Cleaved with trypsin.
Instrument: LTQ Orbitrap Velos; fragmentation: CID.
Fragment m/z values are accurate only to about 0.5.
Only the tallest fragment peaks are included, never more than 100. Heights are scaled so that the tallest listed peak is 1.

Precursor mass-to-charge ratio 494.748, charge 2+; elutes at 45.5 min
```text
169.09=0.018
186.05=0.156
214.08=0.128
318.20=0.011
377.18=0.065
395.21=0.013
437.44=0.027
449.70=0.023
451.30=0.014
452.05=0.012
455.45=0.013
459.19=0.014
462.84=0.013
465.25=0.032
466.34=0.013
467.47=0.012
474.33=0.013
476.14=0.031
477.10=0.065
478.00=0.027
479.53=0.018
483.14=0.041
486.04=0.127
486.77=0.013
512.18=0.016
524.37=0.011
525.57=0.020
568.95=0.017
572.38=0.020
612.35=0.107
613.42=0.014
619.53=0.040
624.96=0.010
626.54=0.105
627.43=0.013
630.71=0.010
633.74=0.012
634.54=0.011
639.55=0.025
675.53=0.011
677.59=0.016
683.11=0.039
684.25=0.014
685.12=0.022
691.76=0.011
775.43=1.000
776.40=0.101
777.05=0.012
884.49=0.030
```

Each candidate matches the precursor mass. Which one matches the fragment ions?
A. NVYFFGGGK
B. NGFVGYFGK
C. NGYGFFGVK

A

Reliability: 99%
Peak labels:
- 775.43: y7
- 186.05: a2 or y2-H2O
- 214.08: b2
- 486.04: prec-H2O^2+
- 612.35: y6
- 776.40: y7 isotope
- 377.18: b3
- 465.25: y5
- 613.42: y6 isotope
- 466.34: y5 isotope